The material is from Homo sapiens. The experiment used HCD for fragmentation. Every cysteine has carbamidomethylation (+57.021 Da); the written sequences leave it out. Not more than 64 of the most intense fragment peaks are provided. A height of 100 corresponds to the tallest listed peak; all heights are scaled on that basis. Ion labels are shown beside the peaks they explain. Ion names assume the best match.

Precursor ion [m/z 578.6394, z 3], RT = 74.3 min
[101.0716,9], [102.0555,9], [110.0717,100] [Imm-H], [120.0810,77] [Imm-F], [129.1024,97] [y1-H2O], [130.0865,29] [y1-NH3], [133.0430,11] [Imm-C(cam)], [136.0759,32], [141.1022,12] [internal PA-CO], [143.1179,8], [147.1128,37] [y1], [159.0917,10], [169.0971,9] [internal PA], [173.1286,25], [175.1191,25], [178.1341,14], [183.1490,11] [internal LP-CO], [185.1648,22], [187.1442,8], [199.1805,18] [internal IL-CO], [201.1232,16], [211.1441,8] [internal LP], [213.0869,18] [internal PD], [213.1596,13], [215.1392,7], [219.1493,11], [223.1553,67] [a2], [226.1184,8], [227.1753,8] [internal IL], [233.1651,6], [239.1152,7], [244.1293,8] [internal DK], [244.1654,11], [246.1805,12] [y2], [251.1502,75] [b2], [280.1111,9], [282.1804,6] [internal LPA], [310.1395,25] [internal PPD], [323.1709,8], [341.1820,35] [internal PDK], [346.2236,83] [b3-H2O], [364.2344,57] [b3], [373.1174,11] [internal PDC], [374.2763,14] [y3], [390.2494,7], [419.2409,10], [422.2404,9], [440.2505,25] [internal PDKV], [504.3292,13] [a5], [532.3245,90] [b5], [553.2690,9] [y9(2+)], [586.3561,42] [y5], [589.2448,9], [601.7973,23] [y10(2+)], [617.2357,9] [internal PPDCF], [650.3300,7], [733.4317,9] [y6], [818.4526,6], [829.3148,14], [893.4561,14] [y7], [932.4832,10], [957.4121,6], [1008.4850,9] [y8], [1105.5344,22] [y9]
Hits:
#1 HILPAPPDCFPDKVK 0.99
Monoisotopic mass: 1732.8971 Da; Error: -0.4 ppm; Intensity explained: 77%; Bonds covered: 11 of 14; Protein: Filamin-C (FLNC, Q14315); Residues: 657-671; Protein's organism: Homo sapiens; Measured neutral mass: 1732.896 Da; Stretches of unproven order: H1-I2, P4-A5, P11-D12